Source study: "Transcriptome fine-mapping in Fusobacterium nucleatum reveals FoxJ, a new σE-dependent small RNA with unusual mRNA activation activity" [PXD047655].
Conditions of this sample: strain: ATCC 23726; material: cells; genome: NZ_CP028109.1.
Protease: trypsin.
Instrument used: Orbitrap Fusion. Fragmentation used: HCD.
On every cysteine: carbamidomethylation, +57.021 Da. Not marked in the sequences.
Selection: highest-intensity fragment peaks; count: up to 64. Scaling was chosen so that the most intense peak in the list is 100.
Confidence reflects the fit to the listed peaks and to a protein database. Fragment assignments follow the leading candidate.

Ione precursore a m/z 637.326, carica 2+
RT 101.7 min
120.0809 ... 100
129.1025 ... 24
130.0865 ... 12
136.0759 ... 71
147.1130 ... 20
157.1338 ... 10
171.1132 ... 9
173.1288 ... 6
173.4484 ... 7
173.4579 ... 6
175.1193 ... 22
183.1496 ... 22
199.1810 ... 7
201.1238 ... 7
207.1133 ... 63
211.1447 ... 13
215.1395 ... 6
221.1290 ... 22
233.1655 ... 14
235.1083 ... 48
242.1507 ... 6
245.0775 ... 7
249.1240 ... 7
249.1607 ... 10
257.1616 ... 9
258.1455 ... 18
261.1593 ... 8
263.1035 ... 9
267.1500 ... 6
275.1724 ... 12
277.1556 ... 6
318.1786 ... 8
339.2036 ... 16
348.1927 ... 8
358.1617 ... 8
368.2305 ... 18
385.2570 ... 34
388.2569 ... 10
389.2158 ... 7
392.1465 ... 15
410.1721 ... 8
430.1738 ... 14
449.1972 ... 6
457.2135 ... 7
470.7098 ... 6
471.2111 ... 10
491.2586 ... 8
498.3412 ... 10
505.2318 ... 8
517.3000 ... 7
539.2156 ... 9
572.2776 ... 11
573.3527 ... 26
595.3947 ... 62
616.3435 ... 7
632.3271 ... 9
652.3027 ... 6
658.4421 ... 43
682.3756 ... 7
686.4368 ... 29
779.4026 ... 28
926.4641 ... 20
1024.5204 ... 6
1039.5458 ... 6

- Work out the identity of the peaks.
  * 147.11 = y1 +K
* 275.17 = y2 +Q
* 388.26 = y3 +I
* 517.30 = y4 +E
* 632.33 = y5 +D
* 779.40 = y6 +F
* 926.46 = y7 +F
* 1039.55 = y8 +L
* 235.11 = b2 +AY
* 348.19 = b3 +L
* 129.10 = y1-H2O
* 130.09 = y1-NH3
* 257.16 = y2-H2O
* 258.15 = y2-NH3
* 207.11 = a2
* 233.17 = internal LF-CO
* 242.15 = internal IQ
* 245.08 = internal DE
* 249.16 = internal YL-CO
* 261.16 = internal LF
* 263.10 = internal FD
* 277.16 = internal YL
* 358.16 = internal DEI
* 392.15 = internal FDE
* 410.17 = internal FFD
* 505.23 = internal FDEI
* 539.22 = internal FFDE
* 120.08 = imm. F
* 136.08 = imm. Y

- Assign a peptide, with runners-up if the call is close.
  AYLFFDEIQK 0.99
Likely interfering peptide: YEHMDNFDNFPIPLR [z=3] - y1 175.12, y3 385.26, b3 430.17, y4 498.34, y5 595.39